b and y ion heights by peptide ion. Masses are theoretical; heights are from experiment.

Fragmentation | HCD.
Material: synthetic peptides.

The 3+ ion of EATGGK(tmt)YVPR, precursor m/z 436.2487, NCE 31
503.306 ... 999 y7++
553.830 ... 849 y8++
272.172 ... 599 y2
474.795 ... 539 y6++
534.303 ... 380 y4
175.119 ... 330 y1
371.240 ... 160 y3
446.284 ... 160 y5++
589.348 ... 160 y9++
201.087 ... 60 b2
186.124 ... 20 y3++

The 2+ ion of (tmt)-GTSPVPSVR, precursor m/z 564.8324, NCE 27
671.393 ... 999 b5
175.119 ... 879 y1
954.546 ... 290 b8
475.271 ... 280 b3
654.393 ... 180 y6
458.272 ... 150 y4
287.192 ... 140 b1
388.239 ... 140 b2
855.477 ... 140 b7
741.425 ... 110 y7
274.187 ... 70 y2
842.473 ... 50 y8
572.324 ... 40 b4

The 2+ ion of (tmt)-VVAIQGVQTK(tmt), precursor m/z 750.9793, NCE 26
1172.720 ... 999 y9
761.472 ... 979 y5
329.239 ... 969 b1
889.530 ... 889 y6
612.428 ... 829 b4
1073.652 ... 769 y8
428.307 ... 739 b2
499.344 ... 699 b3
740.487 ... 619 b5
1002.615 ... 549 y7
605.382 ... 420 y3
376.276 ... 400 y1
477.323 ... 360 y2
896.577 ... 340 b7
1024.635 ... 260 b8
1125.683 ... 170 b9
797.508 ... 160 b6
704.450 ... 130 y4
586.864 ... 50 y9++

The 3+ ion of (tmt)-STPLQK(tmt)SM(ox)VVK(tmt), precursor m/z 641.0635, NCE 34
376.276 ... 999 y1
418.250 ... 927 b2
557.355 ... 639 b6++
317.202 ... 546 b1
475.344 ... 536 y2
600.871 ... 525 b7++
752.470 ... 463 y9++
574.413 ... 443 y3
628.387 ... 371 b4
773.457 ... 227 b10++
756.445 ... 196 b5
674.389 ... 175 b8++
723.923 ... 144 b9++
583.373 ... 134 y6++
808.480 ... 113 y5
647.402 ... 72 y7++
802.994 ... 72 y10++

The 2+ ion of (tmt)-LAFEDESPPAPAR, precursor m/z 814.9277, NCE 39
343.254 ... 999 b1
824.426 ... 919 y8
805.429 ... 819 b5
608.352 ... 809 y6
414.291 ... 759 b2
695.383 ... 709 y7
175.119 ... 529 y1
1286.601 ... 529 y12
1021.504 ... 509 b7
934.472 ... 440 b6
343.209 ... 320 y3
561.360 ... 300 b3
690.402 ... 300 b4
1215.564 ... 280 y11
939.453 ... 230 y9
1068.496 ... 150 y10
511.299 ... 130 y5
1118.557 ... 40 b8
246.156 ... 20 y2

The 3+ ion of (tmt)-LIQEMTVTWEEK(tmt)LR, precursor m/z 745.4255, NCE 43
343.254 ... 999 b1
713.440 ... 719 b4
456.338 ... 619 b2
175.119 ... 519 y1
584.397 ... 450 b3
844.480 ... 250 b5
1190.673 ... 200 y7
945.528 ... 190 b6
1089.625 ... 190 y6
387.755 ... 180 y4++
946.511 ... 160 y13++
903.546 ... 150 y5
323.234 ... 130 y3++
595.840 ... 130 y7++
774.503 ... 120 y4
889.969 ... 90 y12++
288.203 ... 80 y2
1390.789 ... 80 y9
695.898 ... 70 y9++
761.418 ... 70 y10++
1030.579 ... 70 b13++
1289.741 ... 70 y8
545.316 ... 60 y6++
1044.596 ... 50 b7
1145.644 ... 50 b8
452.277 ... 40 y5++
1521.830 ... 40 y10
825.940 ... 30 y11++
974.037 ... 20 b12++
1331.723 ... 20 b9
1650.872 ... 20 y11

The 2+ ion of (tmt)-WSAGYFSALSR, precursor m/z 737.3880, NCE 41
794.403 ... 999 b5
175.119 ... 929 y1
631.340 ... 809 b4
1058.526 ... 519 y10
416.250 ... 450 b1
503.282 ... 380 b2
1028.504 ... 360 b7
941.472 ... 310 b6
574.319 ... 250 b3
900.457 ... 210 y8
971.495 ... 210 y9
262.151 ... 200 y2
533.304 ... 160 y5
1099.541 ... 160 b8
446.272 ... 140 y4
680.373 ... 120 y6
375.235 ... 80 y3
843.436 ... 80 y7
1212.625 ... 20 b9

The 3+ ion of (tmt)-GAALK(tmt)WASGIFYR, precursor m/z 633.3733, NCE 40
175.119 ... 999 y1
429.266 ... 719 b3
650.893 ... 549 b9++
120.081 ... 450 F immonium
543.347 ... 260 b6++
707.435 ... 250 b10++
450.308 ... 230 b5++
999.505 ... 220 y8
622.382 ... 180 b8++
542.350 ... 160 b4
813.425 ... 160 y7
578.866 ... 140 b7++
358.229 ... 130 b2
742.388 ... 120 y6
862.500 ... 110 b12++
780.969 ... 100 b11++
287.192 ... 90 b1
485.251 ... 80 y3
655.356 ... 80 y5
770.945 ... 80 y11++
806.464 ... 70 y12++
338.182 ... 60 y2
735.427 ... 60 y10++
678.885 ... 50 y9++

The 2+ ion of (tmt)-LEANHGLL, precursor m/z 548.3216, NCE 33
426.232 ... 999 b6++
397.722 ... 320 b5++
482.774 ... 230 b7++
657.377 ... 230 b4
439.266 ... 30 y4
543.334 ... 30 b3
794.436 ... 30 b5
472.297 ... 20 b2
343.254 ... 10 b1
851.457 ... 10 b6

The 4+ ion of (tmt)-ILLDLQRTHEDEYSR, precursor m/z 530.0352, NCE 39
456.338 ... 999 b2
343.254 ... 773 b1
684.449 ... 733 b4
554.257 ... 480 y4
669.284 ... 453 y5
425.214 ... 426 y3
175.119 ... 360 y1
660.404 ... 280 b9++
660.800 ... 266 y10++
262.151 ... 240 y2
717.342 ... 226 y11++
774.856 ... 226 y12++
521.961 ... 200 b11+++
569.422 ... 200 b3
591.874 ... 200 b8++
541.350 ... 186 b7++
798.326 ... 173 y6
478.564 ... 120 y11+++
596.771 ... 93 y9++
468.196 ... 53 y7++
797.533 ... 53 b5
831.398 ... 53 y13++
483.619 ... 40 b10+++
564.975 ... 40 b12+++
782.438 ... 40 b11++
440.605 ... 27 b9+++
724.925 ... 27 b10++
846.960 ... 27 b12++
887.940 ... 27 y14++
935.385 ... 27 y7
1036.433 ... 27 y8